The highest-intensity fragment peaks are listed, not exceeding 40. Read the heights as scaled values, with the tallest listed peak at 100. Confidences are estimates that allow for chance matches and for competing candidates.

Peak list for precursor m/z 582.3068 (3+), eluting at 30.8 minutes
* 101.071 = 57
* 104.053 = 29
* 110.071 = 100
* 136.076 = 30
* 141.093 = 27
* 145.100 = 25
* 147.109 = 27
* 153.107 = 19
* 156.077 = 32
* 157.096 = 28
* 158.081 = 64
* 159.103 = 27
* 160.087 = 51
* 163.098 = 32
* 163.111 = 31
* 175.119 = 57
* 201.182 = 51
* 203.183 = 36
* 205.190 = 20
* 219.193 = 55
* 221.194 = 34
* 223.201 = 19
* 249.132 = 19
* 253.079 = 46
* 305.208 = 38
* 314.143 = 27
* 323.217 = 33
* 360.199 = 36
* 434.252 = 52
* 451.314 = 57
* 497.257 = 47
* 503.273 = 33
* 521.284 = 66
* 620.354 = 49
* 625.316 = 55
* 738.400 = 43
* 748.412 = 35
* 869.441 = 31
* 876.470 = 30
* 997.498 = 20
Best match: (itraq8)-ESVQQMIQHGQR (prob. 0.99)
Modifications: an iTRAQ 8-plex tag on the N-terminus; Chemical formula: C65[13C]7H121N24[15N]O23S; Theoretical neutral mass: 1743.8993 Da; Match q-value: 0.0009; Protein match: Lon protease homolog, mitochondrial (C7M84_011151, A0A3R7QKR6)
Assigned peaks: 175.119 [y1]; 360.199 [y3]; 497.257 [y4]; 249.132 [y4^2+]; 625.316 [y5]; 738.400 [y6]; 869.441 [y7]; 997.498 [y8]; 434.252 [b1]; 521.284 [b2]; 620.354 [b3]; 748.412 [b4]; 876.470 [b5]; 503.273 [b2-H2O]; 101.071 [Imm-Q]; 104.053 [Imm-M]; 110.071 [Imm-H]

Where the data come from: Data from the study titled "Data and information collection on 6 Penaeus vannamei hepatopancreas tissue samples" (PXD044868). Species sampled: Penaeus vannamei. Sample conditions: material: hepatopancreas; treatment: white spot syndrome virus infection; time: 12 h post infection. Digestion: trypsin. Instrument for these spectra: Q Exactive HF.